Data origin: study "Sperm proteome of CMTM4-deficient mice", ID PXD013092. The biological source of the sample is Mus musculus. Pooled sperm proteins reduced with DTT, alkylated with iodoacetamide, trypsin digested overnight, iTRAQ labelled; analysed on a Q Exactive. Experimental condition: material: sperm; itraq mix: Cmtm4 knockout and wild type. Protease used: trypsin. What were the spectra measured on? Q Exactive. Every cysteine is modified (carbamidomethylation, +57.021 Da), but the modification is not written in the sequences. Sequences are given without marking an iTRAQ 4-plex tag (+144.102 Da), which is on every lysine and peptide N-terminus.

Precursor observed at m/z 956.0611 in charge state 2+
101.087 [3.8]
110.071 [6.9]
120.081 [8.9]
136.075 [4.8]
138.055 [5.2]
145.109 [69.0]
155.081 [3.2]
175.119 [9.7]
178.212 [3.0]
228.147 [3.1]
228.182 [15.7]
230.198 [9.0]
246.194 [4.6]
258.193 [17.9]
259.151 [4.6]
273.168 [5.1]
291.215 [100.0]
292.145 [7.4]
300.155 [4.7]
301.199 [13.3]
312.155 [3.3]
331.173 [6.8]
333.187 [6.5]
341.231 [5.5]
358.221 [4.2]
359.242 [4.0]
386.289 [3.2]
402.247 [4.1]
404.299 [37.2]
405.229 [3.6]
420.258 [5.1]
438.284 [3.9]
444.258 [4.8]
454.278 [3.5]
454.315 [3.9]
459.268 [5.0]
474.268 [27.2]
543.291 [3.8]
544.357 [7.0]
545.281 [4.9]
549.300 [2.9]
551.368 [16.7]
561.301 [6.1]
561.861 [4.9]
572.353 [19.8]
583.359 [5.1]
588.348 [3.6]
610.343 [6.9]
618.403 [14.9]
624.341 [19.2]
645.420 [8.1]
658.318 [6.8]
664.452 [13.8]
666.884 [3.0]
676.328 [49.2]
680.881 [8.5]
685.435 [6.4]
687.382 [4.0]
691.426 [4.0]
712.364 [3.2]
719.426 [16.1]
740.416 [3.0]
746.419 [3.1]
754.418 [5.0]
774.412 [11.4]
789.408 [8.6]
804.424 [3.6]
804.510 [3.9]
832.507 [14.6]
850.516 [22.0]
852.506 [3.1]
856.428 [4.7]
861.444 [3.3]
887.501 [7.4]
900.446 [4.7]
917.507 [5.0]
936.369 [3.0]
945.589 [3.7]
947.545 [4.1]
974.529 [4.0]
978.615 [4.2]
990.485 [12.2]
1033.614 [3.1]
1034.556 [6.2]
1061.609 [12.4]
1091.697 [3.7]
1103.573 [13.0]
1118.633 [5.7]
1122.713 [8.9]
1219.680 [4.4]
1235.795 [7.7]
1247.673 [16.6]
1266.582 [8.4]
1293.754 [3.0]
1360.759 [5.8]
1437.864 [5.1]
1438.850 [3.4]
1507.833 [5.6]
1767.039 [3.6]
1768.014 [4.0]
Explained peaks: 120.081 [immonium F], 145.109 [whole tag], 230.198 [a1], 258.193 [b1], 291.215 [y1], 300.155 [int. GEL], 341.231 [b2-H2O], 359.242 [b2], 386.289 [y2-H2O], 404.299 [y2], 459.268 [int. KGE], 474.268 [b3], 543.291 [b4-H2O], 551.368 [y3], 561.301 [b4], 561.861 [y7++], 572.353 [int. LKGE], 588.348 [int. SDLK], 618.403 [y8++], 624.341 [b9++], 658.318 [b5-H2O], 664.452 [y4], 676.328 [b5], 680.881 [b10++], 719.426 [y10++], 754.418 [b11++], 789.408 [b6], 832.507 [y6-H2O], 850.516 [y6], 947.545 [p-NH3++], 1033.614 [a7], 1061.609 [b7], 1118.633 [b8], 1122.713 [y7], 1219.680 [a9], 1235.795 [y8], 1247.673 [b9], 1360.759 [b10], 1437.864 [y10], 1507.833 [b11]
Candidate sequences: {"ITDSDLKGELFIK": 0.99}
Elemental formula: C79[13C]9H147N18[15N]3O25 | Precursor error: -0.7 ppm | Share of listed intensity explained: 65% | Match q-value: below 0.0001 | From protein: Izumo sperm-egg fusion protein 1 (Izumo1, Q9D9J7) | Taxon: Mus musculus | Residues whose order the peaks leave open: none